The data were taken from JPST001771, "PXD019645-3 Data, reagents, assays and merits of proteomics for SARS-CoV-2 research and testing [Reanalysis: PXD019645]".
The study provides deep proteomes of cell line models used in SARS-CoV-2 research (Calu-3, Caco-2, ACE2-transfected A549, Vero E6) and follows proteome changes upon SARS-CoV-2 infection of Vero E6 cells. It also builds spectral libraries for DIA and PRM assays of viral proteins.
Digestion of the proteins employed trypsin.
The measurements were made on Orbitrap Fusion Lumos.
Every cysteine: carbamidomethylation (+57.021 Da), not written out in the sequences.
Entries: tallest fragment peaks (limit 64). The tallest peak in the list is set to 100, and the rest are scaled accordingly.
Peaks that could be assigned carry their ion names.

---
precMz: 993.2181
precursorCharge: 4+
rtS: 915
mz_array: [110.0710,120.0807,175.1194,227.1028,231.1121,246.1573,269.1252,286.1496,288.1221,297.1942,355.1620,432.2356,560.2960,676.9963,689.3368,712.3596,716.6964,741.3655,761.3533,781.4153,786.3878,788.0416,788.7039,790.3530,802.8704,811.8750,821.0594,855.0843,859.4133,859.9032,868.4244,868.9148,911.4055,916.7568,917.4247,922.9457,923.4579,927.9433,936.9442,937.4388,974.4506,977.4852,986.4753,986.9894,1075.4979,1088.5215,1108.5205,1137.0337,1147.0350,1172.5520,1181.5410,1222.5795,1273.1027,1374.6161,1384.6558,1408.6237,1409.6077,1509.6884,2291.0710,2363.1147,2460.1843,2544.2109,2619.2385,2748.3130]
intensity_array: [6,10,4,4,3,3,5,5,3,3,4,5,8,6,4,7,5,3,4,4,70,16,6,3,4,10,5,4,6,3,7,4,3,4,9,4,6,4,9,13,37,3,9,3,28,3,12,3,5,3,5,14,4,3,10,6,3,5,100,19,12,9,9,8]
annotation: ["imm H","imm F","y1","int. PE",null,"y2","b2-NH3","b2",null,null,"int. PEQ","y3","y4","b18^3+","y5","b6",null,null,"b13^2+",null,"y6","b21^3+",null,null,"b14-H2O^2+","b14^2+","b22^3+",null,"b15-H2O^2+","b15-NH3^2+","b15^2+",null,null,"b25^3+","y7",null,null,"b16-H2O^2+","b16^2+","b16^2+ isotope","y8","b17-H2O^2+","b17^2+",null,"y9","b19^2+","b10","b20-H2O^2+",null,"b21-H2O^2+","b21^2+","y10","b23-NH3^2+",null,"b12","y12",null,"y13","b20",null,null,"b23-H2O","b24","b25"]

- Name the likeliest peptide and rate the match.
  1) ERPEISPPSDFEHTIHVGFDAVTGEFTGMPEQWAR: secure, 99%

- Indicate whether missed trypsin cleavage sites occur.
  The peptide contains none.